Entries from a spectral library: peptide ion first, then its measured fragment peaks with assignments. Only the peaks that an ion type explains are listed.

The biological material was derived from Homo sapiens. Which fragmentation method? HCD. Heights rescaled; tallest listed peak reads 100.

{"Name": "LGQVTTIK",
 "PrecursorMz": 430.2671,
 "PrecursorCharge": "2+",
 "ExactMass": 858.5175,
 "mz_array": [129.103, 130.087, 143.118, 147.113, 171.113, 186.088, 260.198, 285.158, 299.172, 336.208, 361.246, 462.293, 561.362, 582.327, 671.417, 672.394, 689.420, 729.417, 746.442],
 "intensity_array": [23, 18, 21, 30, 33, 9, 22, 6, 17, 11, 22, 42, 45, 6, 7, 23, 21, 19, 100],
 "annotation": ["y1-H2O", "y1-NH3", "a2", "y1", "b2", "internal GQ", "y2", "internal GQV", "b3", "y6-H2O++", "y3", "y4", "y5", "b6-H2O", "y6-H2O", "y6-NH3", "y6", "y7-NH3", "y7"]}
Estimated probability: 0.99

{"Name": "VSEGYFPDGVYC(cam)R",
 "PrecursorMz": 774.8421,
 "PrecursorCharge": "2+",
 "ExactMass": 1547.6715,
 "mz_array": [120.081, 136.075, 159.113, 169.097, 175.118, 187.108, 217.081, 221.091, 274.102, 298.139, 350.134, 368.160, 373.170, 433.693, 437.166, 498.212, 507.230, 508.238, 536.235, 654.300, 665.287, 769.322, 866.379, 1013.449, 1176.519, 1233.525],
 "intensity_array": [11, 16, 4, 6, 6, 7, 6, 4, 14, 6, 7, 4, 5, 9, 8, 11, 6, 9, 4, 40, 4, 6, 100, 38, 7, 13],
 "annotation": ["imm. F", "imm. Y", "a2", "b2-H2O", "y1", "b2", "internal SE", "internal GY", "internal SEG", "b3-H2O", "internal EGY", "internal GYF", "b4", "y7++", "internal SEGY", "y3", "y8++", "a5", "b5", "y5", "b6-H2O", "y6", "y7", "y8", "y9", "y10"]}
Estimated probability: 0.99

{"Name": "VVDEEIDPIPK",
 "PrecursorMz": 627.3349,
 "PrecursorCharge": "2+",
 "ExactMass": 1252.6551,
 "mz_array": [102.055, 129.102, 130.086, 147.112, 171.149, 183.149, 199.144, 211.142, 215.103, 217.082, 226.154, 244.165, 245.076, 314.170, 326.170, 344.144, 357.246, 374.118, 443.214, 454.301, 473.189, 487.199, 569.326, 572.257, 682.411, 811.451, 940.500, 1037.502, 1055.523, 1154.579],
 "intensity_array": [3, 10, 4, 9, 100, 4, 33, 1, 4, 5, 7, 60, 12, 12, 3, 3, 1, 10, 2, 39, 3, 5, 7, 4, 7, 10, 7, 1, 38, 2],
 "annotation": ["imm. E", "y1-H2O", "y1-NH3", "y1", "a2", "internal PI-CO", "b2", "internal PI", "internal VD", "internal DE-CO", "y2-H2O", "y2", "internal DE", "b3", "internal IDP", "internal VDE", "y3", "internal DEE", "b4", "y4", "internal VDEE", "internal DEEI", "y5", "b5", "y6", "y7", "y8", "y9-H2O", "y9", "y10"]}
Estimated probability: 0.99

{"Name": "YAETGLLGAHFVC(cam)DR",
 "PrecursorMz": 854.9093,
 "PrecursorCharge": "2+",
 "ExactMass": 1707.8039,
 "mz_array": [120.081, 136.075, 175.119, 207.112, 235.107, 364.148, 450.176, 522.216, 549.244, 607.306, 635.300, 673.334, 673.840, 696.306, 773.381, 833.373, 845.899, 904.411, 961.428, 1013.496, 1074.510, 1160.571, 1187.594, 1244.604, 1345.665],
 "intensity_array": [7, 32, 34, 24, 28, 16, 17, 11, 20, 12, 13, 20, 24, 30, 10, 39, 6, 19, 100, 14, 65, 11, 6, 26, 17],
 "annotation": ["imm. F", "imm. Y", "y1", "a2", "b2", "b3", "y3", "b5", "y4", "a6", "b6", "y12++", "y12++ M+1", "y5", "y14++", "y6", "precursor-H2O++", "y7", "y8", "b10", "y9", "b11", "y10", "y11", "y12"]}
Estimated probability: 0.99